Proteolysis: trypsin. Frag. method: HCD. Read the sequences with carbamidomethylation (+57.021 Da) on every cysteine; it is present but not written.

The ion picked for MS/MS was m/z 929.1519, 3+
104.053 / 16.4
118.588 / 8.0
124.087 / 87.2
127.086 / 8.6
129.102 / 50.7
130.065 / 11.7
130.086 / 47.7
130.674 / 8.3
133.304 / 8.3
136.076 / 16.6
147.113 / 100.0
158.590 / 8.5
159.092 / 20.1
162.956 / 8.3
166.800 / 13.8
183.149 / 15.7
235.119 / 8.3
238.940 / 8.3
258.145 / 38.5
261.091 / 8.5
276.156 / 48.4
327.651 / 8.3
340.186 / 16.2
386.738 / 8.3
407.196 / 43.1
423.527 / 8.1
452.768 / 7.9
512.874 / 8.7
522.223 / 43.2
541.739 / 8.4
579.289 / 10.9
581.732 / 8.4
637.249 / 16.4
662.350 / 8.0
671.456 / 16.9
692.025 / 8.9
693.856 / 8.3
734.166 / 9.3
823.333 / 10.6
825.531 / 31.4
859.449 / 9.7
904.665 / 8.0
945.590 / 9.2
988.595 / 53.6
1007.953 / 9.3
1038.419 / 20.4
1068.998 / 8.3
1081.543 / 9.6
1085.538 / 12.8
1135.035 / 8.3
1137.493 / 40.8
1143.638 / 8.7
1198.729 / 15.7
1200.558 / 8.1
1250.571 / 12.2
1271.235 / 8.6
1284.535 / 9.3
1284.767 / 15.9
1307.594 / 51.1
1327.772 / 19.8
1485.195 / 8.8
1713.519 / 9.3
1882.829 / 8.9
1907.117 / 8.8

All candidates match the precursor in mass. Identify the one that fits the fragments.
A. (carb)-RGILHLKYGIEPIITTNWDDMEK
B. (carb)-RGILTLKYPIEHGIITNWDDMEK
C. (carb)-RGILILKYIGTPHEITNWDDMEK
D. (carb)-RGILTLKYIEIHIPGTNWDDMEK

B, that is, (carb)-RGILTLKYPIEHGIITNWDDMEK. Looking at matched b and y ions, we get 7 for A, 11 for B, 7 for C and 9 for D.

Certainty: firm, 98%
Peak labels: 104.053 immonium M; 129.102 y1-18; 130.086 y1-17; 136.076 immonium Y; 147.113 y1; 159.092 immonium W; 258.145 y2-18; 261.091 int. ME; 276.156 y2; 340.186 int. PIE; 407.196 y3; 522.223 y4; 637.249 y5; 823.333 y6; 825.531 b7; 988.595 b8; 1038.419 y8; 1198.729 b10; 1327.772 b11